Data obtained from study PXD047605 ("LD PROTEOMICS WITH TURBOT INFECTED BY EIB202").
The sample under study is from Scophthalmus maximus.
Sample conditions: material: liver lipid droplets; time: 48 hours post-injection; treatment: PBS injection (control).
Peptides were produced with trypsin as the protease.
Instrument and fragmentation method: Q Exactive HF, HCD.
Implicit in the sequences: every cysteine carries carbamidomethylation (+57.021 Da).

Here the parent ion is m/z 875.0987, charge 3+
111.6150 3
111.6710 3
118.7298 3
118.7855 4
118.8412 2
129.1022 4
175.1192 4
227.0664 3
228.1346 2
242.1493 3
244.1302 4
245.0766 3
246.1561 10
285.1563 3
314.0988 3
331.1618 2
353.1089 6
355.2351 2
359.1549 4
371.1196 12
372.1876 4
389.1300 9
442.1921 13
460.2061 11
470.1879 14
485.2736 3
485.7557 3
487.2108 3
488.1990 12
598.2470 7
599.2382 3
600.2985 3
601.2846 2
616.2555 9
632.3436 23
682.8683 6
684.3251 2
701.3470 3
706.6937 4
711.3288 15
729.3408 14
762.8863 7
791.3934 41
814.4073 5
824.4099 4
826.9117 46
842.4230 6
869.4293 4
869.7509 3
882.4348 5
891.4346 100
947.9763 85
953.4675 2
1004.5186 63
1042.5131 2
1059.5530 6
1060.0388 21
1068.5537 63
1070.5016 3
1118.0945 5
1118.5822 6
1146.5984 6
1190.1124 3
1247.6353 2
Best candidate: EDSGVQLIEAGCTPPVRPPSASEAR (0.99)
Modified residues: only the fixed ones
Mass error: +1.3 ppm
Bonds covered: 17 of 24
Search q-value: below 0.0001
Stretches of unproven order: P14-V16, P18-E23
Fragment annotation: y1 +R at 175.1192; y2 +A at 246.1561; y8 at 814.4073; y9^2+ +R at 485.7557; y12^2+ +PPV at 632.3436; y13^2+ +T at 682.8683; y14^2+ +C at 762.8863; y15^2+ +G at 791.3934; y16^2+ +A at 826.9117; y17^2+ +E at 891.4346; y18^2+ +I at 947.9763; y19^2+ +L at 1004.5186; y20^2+ +Q at 1068.5537; y21^2+ +V at 1118.0945; y22^2+ +G at 1146.5984; y23^2+ +S at 1190.1124; y24^2+ +D at 1247.6353; b2 +ED at 245.0766; b4 +SG at 389.1300; b5 +V at 488.1990; b6 +Q at 616.2555; b7 +L at 729.3408; b8 +I at 842.4230; b10 +EA at 1042.5131; y17-18^2+ at 882.4348; y20-18^2+ at 1059.5530; y20-17^2+ at 1060.0388; b2-18 at 227.0664; b3-18 at 314.0988; b4-18 at 371.1196; b5-18 at 470.1879; b6-18 at 598.2470; b6-17 at 599.2382; b7-18 at 711.3288; b8-18 at 824.4099; b9-18 at 953.4675; a5 at 460.2061; a7 at 701.3470; precursor-17^3+ at 869.4293; VQ internal at 228.1346; QL internal at 242.1493; SGV internal at 244.1302; GVQ internal at 285.1563; QLI internal at 355.2351; DSGV internal at 359.1549; SGVQ internal at 372.1876